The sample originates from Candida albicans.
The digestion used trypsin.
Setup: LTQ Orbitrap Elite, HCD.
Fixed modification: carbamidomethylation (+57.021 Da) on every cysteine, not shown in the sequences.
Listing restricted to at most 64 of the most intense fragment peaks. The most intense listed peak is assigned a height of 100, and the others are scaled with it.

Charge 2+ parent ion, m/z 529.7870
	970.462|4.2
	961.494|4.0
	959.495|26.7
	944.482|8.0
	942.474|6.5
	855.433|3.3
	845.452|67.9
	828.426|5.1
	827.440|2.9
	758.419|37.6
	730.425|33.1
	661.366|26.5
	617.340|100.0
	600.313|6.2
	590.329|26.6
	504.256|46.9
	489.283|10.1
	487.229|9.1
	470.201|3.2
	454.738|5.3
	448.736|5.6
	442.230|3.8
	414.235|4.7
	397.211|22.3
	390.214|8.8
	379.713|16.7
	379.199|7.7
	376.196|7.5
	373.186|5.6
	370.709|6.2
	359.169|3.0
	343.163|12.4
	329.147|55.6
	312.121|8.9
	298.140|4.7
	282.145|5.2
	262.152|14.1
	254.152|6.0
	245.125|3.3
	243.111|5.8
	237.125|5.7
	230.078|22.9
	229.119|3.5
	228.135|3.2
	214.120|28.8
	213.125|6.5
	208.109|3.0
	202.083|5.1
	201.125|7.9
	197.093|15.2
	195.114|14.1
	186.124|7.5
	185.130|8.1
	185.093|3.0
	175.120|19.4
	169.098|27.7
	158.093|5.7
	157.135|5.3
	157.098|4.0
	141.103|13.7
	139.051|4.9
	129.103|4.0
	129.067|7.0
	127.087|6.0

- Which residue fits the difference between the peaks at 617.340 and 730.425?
  The spacing comes out at 113.085. That corresponds to leucine or isoleucine (L/I), residue mass 113.084.

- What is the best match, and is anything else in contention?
  VNDILNQSR
Estimated probability: 99%

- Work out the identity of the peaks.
  175.120 (y1) | 262.152 (y2) | 390.214 (y3) | 504.256 (y4) | 617.340 (y5) | 730.425 (y6) | 845.452 (y7) | 959.495 (y8) | 214.120 (b2) | 329.147 (b3) | 442.230 (b4) | 158.093 (y1-NH3) | 245.125 (y2-NH3) | 373.186 (y3-NH3) | 487.229 (y4-NH3) | 600.313 (y5-NH3) | 827.440 (y7-H2O) | 828.426 (y7-NH3) | 942.474 (y8-NH3) | 197.093 (b2-NH3) | 312.121 (b3-NH3) | 186.124 (a2) | 414.235 (a4) | 201.125 (internal DI-CO) | 202.083 (internal ND-CO) | 228.135 (internal LN) | 229.119 (internal DI) | 230.078 (internal ND) | 243.111 (internal NQ) | 343.163 (internal NDI)